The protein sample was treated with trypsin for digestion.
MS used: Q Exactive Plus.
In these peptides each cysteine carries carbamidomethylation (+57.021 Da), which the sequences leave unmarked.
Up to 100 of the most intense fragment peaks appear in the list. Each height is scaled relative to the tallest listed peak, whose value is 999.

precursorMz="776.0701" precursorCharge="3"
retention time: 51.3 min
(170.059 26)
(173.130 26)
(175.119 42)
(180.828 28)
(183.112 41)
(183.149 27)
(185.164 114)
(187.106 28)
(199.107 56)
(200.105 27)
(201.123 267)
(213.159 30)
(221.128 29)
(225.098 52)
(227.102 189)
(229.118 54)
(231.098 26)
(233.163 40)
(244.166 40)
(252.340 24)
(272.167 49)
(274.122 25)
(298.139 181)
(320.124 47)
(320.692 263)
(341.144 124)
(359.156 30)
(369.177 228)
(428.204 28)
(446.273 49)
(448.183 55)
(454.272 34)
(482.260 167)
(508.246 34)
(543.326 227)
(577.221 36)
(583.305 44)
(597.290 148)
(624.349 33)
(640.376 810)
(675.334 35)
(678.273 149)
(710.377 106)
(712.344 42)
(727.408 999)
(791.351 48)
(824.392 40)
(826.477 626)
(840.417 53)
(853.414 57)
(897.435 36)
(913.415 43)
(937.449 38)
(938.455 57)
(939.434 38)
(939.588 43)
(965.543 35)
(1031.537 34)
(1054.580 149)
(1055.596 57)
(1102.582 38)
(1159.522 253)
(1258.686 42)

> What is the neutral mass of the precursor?
It is 2325.188 Da, since (m/z − 1.00728) × 3 gives that value.

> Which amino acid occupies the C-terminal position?
R, that is, arginine.

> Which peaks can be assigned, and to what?
175.119 is y1 | 446.273 is y4 | 543.326 is y5 | 272.167 is y5^2+ | 640.376 is y6 | 320.692 is y6^2+ | 727.408 is y7 | 826.477 is y8 | 1054.580 is y10 | 1258.686 is y12 | 229.118 is b2 | 597.290 is b6 | 710.377 is b7 | 508.246 is b5-H2O | 201.123 is a2 | 185.164 is int IV-CO | 187.106 is int VS | 199.107 is int PE-CO | 213.159 is int IV | 227.102 is int PE | 231.098 is int TE | 298.139 is int PEA | 320.124 is int GFD | 341.144 is int TEQ-H2O | 359.156 is int TEQ | 369.177 is int PEAA | 448.183 is int QGFD | 482.260 is int PEAAI | 583.305 is int PEAAIT

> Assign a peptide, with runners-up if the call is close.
{"EVPEAAITEQGFDIVSPPGTLR": 0.99}

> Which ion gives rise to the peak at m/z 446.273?
The ion y4 gives the peak at m/z 446.273; it corresponds to the last 4 residues (GTLR), charge 1+.

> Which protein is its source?
Alveolin domain containing intermediate filament IMC6 (TGGT1_220270, S7VPD3), residues 318 to 339.

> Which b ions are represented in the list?
b2, b6 and b7.

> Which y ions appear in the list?
y1, y4, y5, y6, y7, y8, y10 and y12.